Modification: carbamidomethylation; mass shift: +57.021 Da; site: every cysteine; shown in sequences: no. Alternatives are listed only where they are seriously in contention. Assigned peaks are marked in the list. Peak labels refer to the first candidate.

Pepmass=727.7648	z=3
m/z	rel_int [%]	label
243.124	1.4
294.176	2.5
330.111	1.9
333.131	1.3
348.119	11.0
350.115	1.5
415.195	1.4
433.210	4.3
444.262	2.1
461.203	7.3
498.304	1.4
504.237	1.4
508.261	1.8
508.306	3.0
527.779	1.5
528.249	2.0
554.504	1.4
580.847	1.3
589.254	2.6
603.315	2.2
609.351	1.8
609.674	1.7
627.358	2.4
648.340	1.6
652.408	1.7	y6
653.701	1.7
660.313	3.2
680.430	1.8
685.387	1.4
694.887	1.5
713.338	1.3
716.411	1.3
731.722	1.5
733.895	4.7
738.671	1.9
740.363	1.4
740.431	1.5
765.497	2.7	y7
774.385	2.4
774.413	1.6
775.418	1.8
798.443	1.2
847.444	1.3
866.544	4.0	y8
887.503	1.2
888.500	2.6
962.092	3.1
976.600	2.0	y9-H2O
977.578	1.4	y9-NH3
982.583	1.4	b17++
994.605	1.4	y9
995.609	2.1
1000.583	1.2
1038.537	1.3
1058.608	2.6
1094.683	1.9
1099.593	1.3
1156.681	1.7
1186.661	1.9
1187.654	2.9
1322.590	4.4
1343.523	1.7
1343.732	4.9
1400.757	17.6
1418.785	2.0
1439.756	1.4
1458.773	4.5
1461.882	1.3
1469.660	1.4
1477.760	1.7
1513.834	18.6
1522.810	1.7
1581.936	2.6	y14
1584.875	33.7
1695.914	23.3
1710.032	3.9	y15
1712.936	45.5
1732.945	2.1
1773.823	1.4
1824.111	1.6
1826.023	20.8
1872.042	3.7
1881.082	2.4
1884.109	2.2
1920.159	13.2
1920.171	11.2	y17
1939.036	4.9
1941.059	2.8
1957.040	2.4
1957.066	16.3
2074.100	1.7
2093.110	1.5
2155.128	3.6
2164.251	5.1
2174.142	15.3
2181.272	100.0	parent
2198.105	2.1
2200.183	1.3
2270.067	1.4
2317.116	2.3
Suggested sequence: FNPLKIEVFVQTLLHLAAK (prob. 90%)
Chemical formula: C105H169N25O25
Calculated mass: 2180.2721 Da
Explained intensity: 25%
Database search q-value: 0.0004
From protein: Nuclear cap-binding protein subunit 1 (Ncbp1, Q3UYV9)
Residues: 539-557
Observed mass: 2180.273 Da

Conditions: Sample origin: Mus musculus. Digestion was done with trypsin. Measurements were performed with timsTOF Pro 2 as the instrument. Fragments with a clear isotope pattern were recalculated as singly charged ions.